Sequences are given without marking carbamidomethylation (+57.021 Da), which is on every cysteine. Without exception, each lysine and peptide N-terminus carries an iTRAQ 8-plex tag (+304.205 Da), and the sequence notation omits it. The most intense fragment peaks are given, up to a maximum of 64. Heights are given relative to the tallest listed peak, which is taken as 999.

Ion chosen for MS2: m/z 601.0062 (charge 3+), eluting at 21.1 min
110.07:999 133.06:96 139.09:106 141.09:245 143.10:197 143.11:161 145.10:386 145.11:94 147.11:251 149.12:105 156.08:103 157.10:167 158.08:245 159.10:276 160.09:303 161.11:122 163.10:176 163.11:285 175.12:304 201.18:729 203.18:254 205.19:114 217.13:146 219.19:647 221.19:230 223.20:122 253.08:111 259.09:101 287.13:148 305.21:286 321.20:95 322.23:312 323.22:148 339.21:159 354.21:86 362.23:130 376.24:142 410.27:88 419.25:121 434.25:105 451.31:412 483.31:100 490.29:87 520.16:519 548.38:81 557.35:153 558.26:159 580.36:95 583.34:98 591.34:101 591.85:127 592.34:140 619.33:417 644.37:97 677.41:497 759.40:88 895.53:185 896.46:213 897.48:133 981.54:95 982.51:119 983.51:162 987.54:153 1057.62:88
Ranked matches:
1. NAEPISAHPEK	99%
Modifications: only the fixed ones
Molecular formula: C65[13C]14H129N21[15N]2O24
Theoretical neutral mass: 1799.9991 Da
Intensity explained: 27%
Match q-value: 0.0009
Protein: Dystonin (C7M84_001424, A0A423TTR8)
Protein positions: 2687-2697
Observed mass: 1799.997 Da
Order taken from the database: P4-A7
Peak identities: 110.07 H immonium | 677.41 y3 | 619.33 b3 | 451.31 y1 | 305.21 cleaved tag | 339.21 y3++ | 987.54 b7 | 591.85 y8++ | 419.25 b1 | 434.25 y5-H2O++ | 591.34 a3 | 580.36 y2 | 490.29 b2

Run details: Taxon: Penaeus vannamei. The sample: material: hepatopancreas; treatment: white spot syndrome virus infection; time: 12 h post infection. The peptides result from digestion with trypsin. Instrument: Q Exactive HF.